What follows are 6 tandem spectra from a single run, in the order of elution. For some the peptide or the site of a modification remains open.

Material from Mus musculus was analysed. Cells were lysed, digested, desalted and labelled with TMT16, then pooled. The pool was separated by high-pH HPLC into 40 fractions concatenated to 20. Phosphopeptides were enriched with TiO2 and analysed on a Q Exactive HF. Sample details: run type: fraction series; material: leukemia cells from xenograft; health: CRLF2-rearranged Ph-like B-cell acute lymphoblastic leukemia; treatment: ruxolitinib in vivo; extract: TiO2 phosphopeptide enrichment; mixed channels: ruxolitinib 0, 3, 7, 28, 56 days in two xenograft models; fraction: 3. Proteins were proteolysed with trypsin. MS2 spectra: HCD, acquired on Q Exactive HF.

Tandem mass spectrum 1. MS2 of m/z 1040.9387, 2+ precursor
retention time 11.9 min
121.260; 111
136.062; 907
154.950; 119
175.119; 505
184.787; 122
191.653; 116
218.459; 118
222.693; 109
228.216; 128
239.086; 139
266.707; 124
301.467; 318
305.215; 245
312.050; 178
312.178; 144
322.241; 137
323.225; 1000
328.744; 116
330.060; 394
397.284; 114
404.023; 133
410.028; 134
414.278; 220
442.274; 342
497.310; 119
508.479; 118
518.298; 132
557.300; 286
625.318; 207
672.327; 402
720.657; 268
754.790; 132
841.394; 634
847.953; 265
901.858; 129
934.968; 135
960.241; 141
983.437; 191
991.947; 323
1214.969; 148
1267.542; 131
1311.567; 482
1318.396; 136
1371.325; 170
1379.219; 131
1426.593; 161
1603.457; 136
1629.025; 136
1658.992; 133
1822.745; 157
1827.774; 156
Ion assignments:
y1 175.119
y2 312.178
y6 625.318
y8 841.394
b1 442.274
b2 557.300
b3 672.327
y13-H3PO4 1311.567
y14-H3PO4 1426.593
a1 414.278
parent-H3PO4 2+ 991.947
cleaved tag 305.215
Top hit: (tmtpro)-HDDGT(ph)QSDSENAGAHR (0.50); else (tmtpro)-HDDGTQS(ph)DSENAGAHR (0.35)
Same sequence; the site is what is uncertain.

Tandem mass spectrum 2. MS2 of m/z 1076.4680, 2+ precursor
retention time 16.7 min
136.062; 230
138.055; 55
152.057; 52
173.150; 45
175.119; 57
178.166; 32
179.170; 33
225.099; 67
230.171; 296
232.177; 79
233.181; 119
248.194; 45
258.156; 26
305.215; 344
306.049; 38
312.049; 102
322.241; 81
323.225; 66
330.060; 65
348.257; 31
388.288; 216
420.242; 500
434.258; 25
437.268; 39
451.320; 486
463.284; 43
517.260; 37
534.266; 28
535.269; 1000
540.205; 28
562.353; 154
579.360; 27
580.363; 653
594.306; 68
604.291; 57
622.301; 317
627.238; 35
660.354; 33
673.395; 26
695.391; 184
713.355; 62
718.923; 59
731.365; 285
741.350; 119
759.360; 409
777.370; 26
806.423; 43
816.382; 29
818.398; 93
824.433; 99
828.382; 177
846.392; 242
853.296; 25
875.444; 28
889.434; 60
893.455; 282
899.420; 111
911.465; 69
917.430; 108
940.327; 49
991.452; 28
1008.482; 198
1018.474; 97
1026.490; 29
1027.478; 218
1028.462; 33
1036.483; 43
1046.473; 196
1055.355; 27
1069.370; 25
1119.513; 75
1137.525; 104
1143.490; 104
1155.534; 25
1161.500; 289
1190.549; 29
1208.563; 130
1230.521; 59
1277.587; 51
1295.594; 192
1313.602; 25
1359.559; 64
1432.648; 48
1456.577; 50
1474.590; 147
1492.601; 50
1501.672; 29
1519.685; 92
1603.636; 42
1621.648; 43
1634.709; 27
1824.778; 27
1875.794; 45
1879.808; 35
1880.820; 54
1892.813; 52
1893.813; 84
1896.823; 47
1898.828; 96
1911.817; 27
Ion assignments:
y1 451.320
y2 580.363
y3 695.391
y4 824.433
b1 420.242
b2 535.269
b3 622.301
b4 759.360
b5 846.392
b6 917.430
b7 1046.473
b8 1161.500
y2-H2O 562.353
y4-H2O 806.423
y5-H3PO4 893.455
y6-H3PO4 1008.482
y7-H3PO4 1137.525
y8-H3PO4 1208.563
y9-H3PO4 1295.594
y10-H3PO4 1432.648
y11-H3PO4 1519.685
y12-H3PO4 1634.709
b2-H2O 517.260
b3-H2O 604.291
b4-H2O 741.350
b5-H2O 828.382
b6-H2O 899.420
b7-H2O 1028.462
b8-H2O 1143.490
b9-H3PO4 1230.521
b10-H3PO4 1359.559
b11-H3PO4 1474.590
b12-H3PO4 1603.636
a3 594.306
a4 731.365
a5 818.398
a6 889.434
a7 1018.474
parent-H3PO4 2+ 1027.478
internal SH 225.099
cleaved tag 305.215
Top hit: (tmtpro)-DDSHSAEDS(ph)EDEK(tmtpro) (0.99)
Molecular formula: C71[13C]14H133N18[15N]4O40P
Theoretical neutral mass: 2150.9138 Da

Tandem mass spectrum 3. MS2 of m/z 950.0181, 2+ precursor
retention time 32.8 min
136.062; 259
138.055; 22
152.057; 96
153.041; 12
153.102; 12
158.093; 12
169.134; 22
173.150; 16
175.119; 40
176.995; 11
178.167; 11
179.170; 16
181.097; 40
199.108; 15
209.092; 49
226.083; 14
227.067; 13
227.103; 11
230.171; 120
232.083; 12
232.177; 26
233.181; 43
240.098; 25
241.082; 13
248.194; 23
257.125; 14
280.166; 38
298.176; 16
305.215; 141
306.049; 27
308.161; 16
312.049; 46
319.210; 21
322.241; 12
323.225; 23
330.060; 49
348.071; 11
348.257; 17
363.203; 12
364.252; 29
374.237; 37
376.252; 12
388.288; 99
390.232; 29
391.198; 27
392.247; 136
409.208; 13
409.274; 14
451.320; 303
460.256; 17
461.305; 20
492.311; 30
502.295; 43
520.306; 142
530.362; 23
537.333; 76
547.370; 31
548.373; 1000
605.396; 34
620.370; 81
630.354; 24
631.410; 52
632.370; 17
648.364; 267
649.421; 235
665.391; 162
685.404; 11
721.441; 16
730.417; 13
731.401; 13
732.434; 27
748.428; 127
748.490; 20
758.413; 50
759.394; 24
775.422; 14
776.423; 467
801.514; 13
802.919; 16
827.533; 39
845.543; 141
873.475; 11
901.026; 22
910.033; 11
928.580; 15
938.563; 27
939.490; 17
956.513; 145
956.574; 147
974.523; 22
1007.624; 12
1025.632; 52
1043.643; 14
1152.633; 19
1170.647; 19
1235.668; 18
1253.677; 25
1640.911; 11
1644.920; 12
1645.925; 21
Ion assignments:
y1 451.320
y2 548.373
y3 649.421
y4 748.490
y5 845.543
b1 392.247
b2 520.306
b3 648.364
b4 776.423
b5 873.475
y2-H2O 530.362
y3-H2O 631.410
y5-H2O 827.533
y6-H3PO4 928.580
y7-H3PO4 1025.632
b2-H2O 502.295
b3-H2O 630.354
b4-H2O 758.413
b4-NH3 759.394
b6-H3PO4 956.513
b8-H3PO4 1152.633
b9-H3PO4 1253.677
a1 364.252
a2 492.311
a3 620.370
a4 748.428
parent-H3PO4 2+ 901.026
internal TP-H2O 181.097
internal TP 199.108
internal QQ 257.125
internal PVT-H2O 280.166
internal PVT 298.176
cleaved tag 305.215
Top hit: (tmtpro)-SQQQPT(ph)PVTPK(tmtpro) (0.99)
Molecular formula: C68[13C]14H138N17[15N]4O27P
Theoretical neutral mass: 1898.0160 Da

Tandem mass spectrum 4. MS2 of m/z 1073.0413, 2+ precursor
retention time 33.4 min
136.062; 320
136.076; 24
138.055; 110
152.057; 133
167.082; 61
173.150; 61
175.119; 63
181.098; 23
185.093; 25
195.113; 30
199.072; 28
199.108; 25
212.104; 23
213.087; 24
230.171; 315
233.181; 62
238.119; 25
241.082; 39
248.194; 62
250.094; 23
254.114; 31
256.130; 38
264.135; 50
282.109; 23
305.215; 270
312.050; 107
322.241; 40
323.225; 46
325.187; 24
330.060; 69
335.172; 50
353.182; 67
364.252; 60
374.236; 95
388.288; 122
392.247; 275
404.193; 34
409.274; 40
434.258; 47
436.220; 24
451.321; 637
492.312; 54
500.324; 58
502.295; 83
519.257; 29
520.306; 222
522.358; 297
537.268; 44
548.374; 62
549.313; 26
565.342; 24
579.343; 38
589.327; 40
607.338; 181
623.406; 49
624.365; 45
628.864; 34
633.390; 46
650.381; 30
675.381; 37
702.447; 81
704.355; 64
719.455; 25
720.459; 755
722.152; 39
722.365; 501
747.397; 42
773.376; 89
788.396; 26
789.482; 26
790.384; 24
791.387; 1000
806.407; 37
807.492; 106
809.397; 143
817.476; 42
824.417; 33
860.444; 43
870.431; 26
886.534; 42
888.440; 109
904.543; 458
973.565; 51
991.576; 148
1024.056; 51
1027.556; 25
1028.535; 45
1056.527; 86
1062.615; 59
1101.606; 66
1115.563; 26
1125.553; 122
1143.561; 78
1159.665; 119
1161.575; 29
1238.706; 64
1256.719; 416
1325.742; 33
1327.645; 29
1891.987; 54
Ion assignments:
y1 451.321
y2 522.358
y3 623.406
y4 720.459
y5 807.492
y6 904.543
y7 991.576
y8 1062.615
y9 1159.665
y10 1256.719
y10 2+ 628.864
b1 392.247
b2 520.306
b3 607.338
b4 722.365
y4-H2O 702.447
y5-H2O 789.482
y6-H2O 886.534
y7-H2O 973.565
y10-H2O 1238.706
y11-H3PO4 1325.742
b2-H2O 502.295
b3-H2O 589.327
b4-H2O 704.355
b5-H3PO4 791.387
b6-H3PO4 888.440
b8-H3PO4 1056.527
b9-H3PO4 1143.561
b11-H3PO4 1327.645
a1 364.252
a2 492.312
a3 579.343
parent-H3PO4 2+ 1024.056
internal SP-H2O 167.082
internal PT-H2O 181.098
internal SP 185.093
internal PP 195.113
internal PT 199.108
internal PAS-H2O 238.119
internal PAS 256.130
internal PPAS 353.182
internal PPASPS 537.268
cleaved tag 305.215
Top hit: (tmtpro)-SQSDS(ph)PPASPSPTAK(tmtpro) (0.99)
Molecular formula: C76[13C]14H148N19[15N]4O34P
Theoretical neutral mass: 2144.0648 Da

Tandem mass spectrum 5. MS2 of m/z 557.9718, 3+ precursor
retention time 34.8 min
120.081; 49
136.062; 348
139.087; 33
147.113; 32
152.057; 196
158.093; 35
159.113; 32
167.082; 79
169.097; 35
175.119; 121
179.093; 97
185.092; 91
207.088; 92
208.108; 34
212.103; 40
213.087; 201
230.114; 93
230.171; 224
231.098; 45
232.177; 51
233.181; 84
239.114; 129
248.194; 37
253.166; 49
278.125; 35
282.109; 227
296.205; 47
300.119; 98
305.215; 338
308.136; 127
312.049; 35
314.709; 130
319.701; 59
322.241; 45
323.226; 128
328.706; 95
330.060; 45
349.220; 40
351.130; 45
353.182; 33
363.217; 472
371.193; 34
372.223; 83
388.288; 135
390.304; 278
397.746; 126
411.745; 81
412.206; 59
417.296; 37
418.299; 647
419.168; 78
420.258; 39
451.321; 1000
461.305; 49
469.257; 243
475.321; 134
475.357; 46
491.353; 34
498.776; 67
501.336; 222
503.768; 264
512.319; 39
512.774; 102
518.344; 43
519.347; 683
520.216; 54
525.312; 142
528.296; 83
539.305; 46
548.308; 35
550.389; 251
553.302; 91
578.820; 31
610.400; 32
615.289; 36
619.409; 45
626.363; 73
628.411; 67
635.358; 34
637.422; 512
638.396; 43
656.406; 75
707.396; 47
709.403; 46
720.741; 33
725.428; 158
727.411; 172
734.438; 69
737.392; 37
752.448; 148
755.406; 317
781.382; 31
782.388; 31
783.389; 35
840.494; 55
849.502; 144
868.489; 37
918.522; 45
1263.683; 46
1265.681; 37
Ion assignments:
y1 451.321
y2 550.389
y3 637.422
y4 752.448
y5 849.502
b1 418.299
b2 519.347
b3 656.406
b3 2+ 328.706
b4 2+ 412.206
y3-H2O 619.409
y4-H2O 734.438
y6-H3PO4 918.522
y7-H3PO4 2+ 528.296
y8-H3PO4 2+ 578.820
b2-H2O 501.336
b3-H2O 638.396
b3-H2O 2+ 319.701
b4-H3PO4 725.428
b4-H3PO4 2+ 363.217
b5-H3PO4 2+ 411.745
b6-H3PO4 2+ 469.257
b7-H3PO4 2+ 512.774
a1 390.304
a2 491.353
a3 628.411
parent-H3PO4 3+ 525.312
internal PD-CO 185.092
internal PD 213.087
internal TH 239.114
internal PDS-H2O 282.109
internal PDS 300.119
cleaved tag 305.215
Top hit: (tmtpro)-ITHS(ph)PDSVK(tmtpro) (0.99)
Molecular formula: C58[13C]14H121N14[15N]4O24P
Theoretical neutral mass: 1670.8890 Da

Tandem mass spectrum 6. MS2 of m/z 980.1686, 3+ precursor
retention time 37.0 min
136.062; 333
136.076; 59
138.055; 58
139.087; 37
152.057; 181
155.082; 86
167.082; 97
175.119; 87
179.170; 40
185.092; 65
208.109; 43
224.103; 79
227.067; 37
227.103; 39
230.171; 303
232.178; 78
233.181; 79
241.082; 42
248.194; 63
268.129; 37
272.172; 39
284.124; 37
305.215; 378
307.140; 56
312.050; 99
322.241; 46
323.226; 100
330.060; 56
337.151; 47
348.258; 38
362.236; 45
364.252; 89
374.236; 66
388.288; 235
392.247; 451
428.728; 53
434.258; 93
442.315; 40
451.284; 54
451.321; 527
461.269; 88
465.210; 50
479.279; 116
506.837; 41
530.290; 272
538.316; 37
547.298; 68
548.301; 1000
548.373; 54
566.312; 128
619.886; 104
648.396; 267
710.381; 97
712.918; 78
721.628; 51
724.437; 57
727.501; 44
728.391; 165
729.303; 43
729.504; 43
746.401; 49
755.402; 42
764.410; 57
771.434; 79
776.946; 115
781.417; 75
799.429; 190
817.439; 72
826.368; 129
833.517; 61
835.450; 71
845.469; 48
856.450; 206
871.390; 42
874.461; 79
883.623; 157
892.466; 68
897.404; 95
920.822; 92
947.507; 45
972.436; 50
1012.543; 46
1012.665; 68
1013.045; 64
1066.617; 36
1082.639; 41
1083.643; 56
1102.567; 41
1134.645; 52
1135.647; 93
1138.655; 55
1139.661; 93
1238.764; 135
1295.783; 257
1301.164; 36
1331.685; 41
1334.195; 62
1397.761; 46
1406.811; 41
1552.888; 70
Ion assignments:
y1 451.321
y2 883.623
y2 2+ 442.315
y3 1012.665
y3 2+ 506.837
y5 1238.764
y5 2+ 619.886
y6 1295.783
y6 2+ 648.396
y7 2+ 712.918
y9 1552.888
y9 2+ 776.946
y14 2+ 1012.543
b1 392.247
b2 479.279
b7 972.436
y7-H2O 1406.811
b2-H2O 461.269
b3-H3PO4 548.301
b5-H3PO4 746.401
b5-H2O 826.368
b6-H3PO4 817.439
b6-H2O 897.404
b7-H3PO4 874.461
a1 364.252
a2 451.284
parent-H3PO4 3+ 947.507
internal GP 155.082
internal PS-H2O 167.082
internal PS 185.092
internal PE 227.103
internal EGP 284.124
cleaved tag 305.215
y14 2+ isotope 1013.045
Top hit: (tmtpro)-SSS(ph)PTAGPSTEGAEGPEEK(tmtpro)K(tmtpro) (0.60); else (tmtpro)-SSSPTAGPS(ph)TEGAEGPEEK(tmtpro)K(tmtpro) (0.20); else (tmtpro)-SSSPT(ph)AGPSTEGAEGPEEK(tmtpro)K(tmtpro) (0.10); else (tmtpro)-SSSPTAGPST(ph)EGAEGPEEK(tmtpro)K(tmtpro) (0.05)
Same sequence; the site is what is uncertain.